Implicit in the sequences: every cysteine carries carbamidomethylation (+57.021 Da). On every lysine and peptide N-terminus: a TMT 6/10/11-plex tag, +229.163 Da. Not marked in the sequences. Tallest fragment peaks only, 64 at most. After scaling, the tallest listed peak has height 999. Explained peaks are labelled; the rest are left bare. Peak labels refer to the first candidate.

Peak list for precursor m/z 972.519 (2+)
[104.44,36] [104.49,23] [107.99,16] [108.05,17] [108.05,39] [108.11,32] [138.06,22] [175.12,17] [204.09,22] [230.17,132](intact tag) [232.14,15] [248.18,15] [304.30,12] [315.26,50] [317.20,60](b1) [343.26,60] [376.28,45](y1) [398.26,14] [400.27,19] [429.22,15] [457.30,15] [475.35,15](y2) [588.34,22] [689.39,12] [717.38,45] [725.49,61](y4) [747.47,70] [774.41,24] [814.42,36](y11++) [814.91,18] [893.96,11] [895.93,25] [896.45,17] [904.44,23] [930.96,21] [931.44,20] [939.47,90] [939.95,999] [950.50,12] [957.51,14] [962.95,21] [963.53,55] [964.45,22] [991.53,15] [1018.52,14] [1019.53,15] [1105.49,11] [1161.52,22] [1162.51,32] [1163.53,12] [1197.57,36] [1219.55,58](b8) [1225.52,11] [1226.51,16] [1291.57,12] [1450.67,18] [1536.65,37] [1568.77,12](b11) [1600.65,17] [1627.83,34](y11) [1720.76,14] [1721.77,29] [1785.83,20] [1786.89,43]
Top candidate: SPYQEFTDHLVK, carrying a sodium ion in place of a proton (+21.982 Da) at an undetermined site, probability 40%

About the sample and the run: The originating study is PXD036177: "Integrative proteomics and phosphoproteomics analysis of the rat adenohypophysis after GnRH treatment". The sample derives from Rattus norvegicus. The study asks how gonadotropin-releasing hormone (GnRH) stimulation changes protein abundance and protein phosphorylation in the rat adenohypophysis, in relation to FSH synthesis and secretion. Male rats received a GnRH analog (gonadorelin) or served as negative controls, three pooled replicates per group. Samples were TMT-labelled, combined, fractionated by high-pH HPLC and analysed for the proteome and an IMAC-enriched phosphoproteome. Proteins were cut into peptides with trypsin. Instrument used: Q Exactive HF. Fragmentation used: HCD.